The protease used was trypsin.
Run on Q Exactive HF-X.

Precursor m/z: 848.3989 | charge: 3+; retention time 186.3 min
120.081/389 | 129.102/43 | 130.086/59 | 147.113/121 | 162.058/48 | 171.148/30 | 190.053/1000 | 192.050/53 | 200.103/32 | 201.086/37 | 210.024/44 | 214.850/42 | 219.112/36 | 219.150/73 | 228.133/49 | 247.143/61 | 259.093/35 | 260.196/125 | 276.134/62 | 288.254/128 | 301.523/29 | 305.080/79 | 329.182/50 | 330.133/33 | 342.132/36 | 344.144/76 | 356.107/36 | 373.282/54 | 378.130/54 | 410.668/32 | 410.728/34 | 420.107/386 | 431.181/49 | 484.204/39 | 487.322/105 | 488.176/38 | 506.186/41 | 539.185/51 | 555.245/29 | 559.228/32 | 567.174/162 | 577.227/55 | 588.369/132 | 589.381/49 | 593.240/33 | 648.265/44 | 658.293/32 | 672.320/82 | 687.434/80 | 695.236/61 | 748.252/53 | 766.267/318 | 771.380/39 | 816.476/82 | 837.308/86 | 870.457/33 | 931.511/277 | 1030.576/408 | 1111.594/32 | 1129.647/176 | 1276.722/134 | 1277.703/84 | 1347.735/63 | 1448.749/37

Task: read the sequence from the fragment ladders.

Charge 3+ and m/z 848.3989 put the neutral mass of the precursor at 2542.175 Da.

The y series is read from the C-terminus and starts from water plus a proton (19.018):
y1 147.113: +128.095 = K
y2 260.196: +113.083 = L/I
y3 373.282: +113.086 = L/I
y4 487.322: +114.040 = N
y5 588.369: +101.047 = T
y6 687.434: +99.065 = V
y7 816.476: +129.042 = E
y8 931.511: +115.035 = D
y9 1030.576: +99.065 = V
y10 1129.647: +99.071 = V
y11 1276.722: +147.075 = F
The gap from the last y ion to the whole peptide (MH+) is 1266.46, which corresponds to a gap (residues unknown)

The b ladder begins at 1.007 (a proton) and is read from the N-terminus:
b1 190.053: +189.046 = M(+15.99) with the terminal +42.01
b2 305.080: +115.027 = D
b3 420.107: +115.027 = D
b4 567.174: +147.067 = F
b5 695.236: +128.062 = Q
b6 766.267: +71.031 = A
b7 837.308: +71.041 = A

Between the cleavages of b 837.308 and y 1276.722, by the precursor mass: 430.16 = a gap (residues unknown)

These steps get as far as [+42.0106]-M[+15.9949]DDFQAA{430.16}FVVDEVTNLLK, leaving the gaps open. L = Leu or Ile.

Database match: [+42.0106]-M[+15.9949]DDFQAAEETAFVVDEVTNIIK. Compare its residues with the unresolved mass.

430.16 Da is EETA, whose residues add up to 430.170.
Calculated mass 2542.179 Da; observed 2542.175 Da.

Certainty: 99%
Marked peaks: 120.08 -> imm. F, 129.10 -> y1-H2O+, 130.09 -> y1-NH3+, 147.11 -> y1+, 162.06 -> a1+, 190.05 -> b1+, 200.10 -> int(QA), 201.09 -> int(AE), 219.11 -> int(AF), 219.15 -> int(FV-CO), 228.13 -> int(NI), 247.14 -> int(FV), 259.09 -> int(EE), 260.20 -> y2+, 276.13 -> int(FQ), 305.08 -> b2+, 329.18 -> int(TNI), 344.14 -> int(VDE), 356.11 -> b3-CH4SO+, 373.28 -> y3+, 378.13 -> int(DDF), 420.11 -> b3+, 487.32 -> y4+, 506.19 -> int(DDFQ), 567.17 -> b4+, 588.37 -> y5+, 687.43 -> y6+, 695.24 -> b5+, 748.25 -> b6-H2O+, 766.27 -> b6+, 816.48 -> y7+, 837.31 -> b7+, 931.51 -> y8+, 1030.58 -> y9+, 1129.65 -> y10+, 1276.72 -> y11+, 1347.74 -> y12+